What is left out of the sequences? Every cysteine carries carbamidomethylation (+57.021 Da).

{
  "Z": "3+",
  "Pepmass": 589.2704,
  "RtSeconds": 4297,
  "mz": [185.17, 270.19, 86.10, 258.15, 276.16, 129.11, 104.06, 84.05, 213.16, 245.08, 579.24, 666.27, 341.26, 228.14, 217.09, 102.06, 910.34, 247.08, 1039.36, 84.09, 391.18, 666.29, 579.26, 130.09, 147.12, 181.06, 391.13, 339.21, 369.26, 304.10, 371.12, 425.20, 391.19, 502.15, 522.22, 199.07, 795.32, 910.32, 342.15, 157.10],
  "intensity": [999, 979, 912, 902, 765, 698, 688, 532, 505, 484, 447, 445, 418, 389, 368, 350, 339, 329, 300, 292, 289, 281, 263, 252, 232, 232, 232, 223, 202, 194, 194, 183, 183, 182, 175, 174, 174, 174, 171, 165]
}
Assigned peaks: 276.16 y2 +EK, 391.18 y3 +D, 522.22 y4 +M, 579.24 y5 +G, 666.27 y6 +S, 795.32 y7 +E, 910.34 y8 +D, 1039.36 y9 +E, 213.16 b2 +LV, 270.19 b3 +G, 369.26 b4 +V, 130.09 y1-17, 258.15 y2-18, 185.17 a2, 341.26 a4, 157.10 internal VG, 228.14 internal LN, 304.10 internal GMD, 391.13 internal SGMD
Best hit: LVGVLNMEDESGMDEK (99%)
Modifications: none; Molecular formula: C72H120N18O29S2; Theoretical neutral mass: 1764.7910 Da; Intensity explained: 53%; Source protein: Inorganic pyrophosphatase (ppa, P56153); Protein's organism: Helicobacter pylori; Order taken from the database: L1-V2, L5-M7, E15-K16

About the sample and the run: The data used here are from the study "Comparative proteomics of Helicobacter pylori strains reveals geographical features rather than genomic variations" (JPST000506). Experimental condition: organism: Helicobacter pylori. Proteolysis: trypsin.